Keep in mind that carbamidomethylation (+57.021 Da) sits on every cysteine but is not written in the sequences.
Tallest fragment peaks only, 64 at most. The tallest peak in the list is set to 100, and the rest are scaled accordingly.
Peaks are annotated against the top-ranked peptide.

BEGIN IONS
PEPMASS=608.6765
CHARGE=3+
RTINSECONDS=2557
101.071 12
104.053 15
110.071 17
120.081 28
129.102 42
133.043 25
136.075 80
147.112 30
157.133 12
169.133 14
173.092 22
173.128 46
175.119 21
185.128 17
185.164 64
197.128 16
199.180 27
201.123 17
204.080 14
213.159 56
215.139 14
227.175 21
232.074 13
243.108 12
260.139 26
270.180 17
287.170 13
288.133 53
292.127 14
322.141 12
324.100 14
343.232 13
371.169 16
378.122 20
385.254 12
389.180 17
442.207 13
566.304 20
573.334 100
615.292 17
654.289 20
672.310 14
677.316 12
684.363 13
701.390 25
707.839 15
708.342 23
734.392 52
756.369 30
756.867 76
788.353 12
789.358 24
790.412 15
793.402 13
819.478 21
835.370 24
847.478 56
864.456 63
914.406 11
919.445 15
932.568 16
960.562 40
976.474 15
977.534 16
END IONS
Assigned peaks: y1 = 175.119, y5 = 573.334, y5++ = 287.170, y6 = 701.390, y7 = 864.456, y8 = 977.534, b6 = 566.304, b8 = 734.392, b9 = 847.478, b10 = 960.562, y6-NH3 = 684.363, a9 = 819.478, a10 = 932.568, YQP internal = 389.180, imm. Q = 101.071, imm. Y = 136.075
Best match: RGPPTGPALIYQPTTVR
Certainty: probable
Precursor error: +1.3 ppm; Intensity explained: 35%; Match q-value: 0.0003; Order not shown by the fragments: R1-G6, P7-A8, P13-V16

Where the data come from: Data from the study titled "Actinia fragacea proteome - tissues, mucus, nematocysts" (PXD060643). Derived from Actinia fragacea. Proteolysis was carried out with trypsin. Note that the instrument was Q Exactive HF.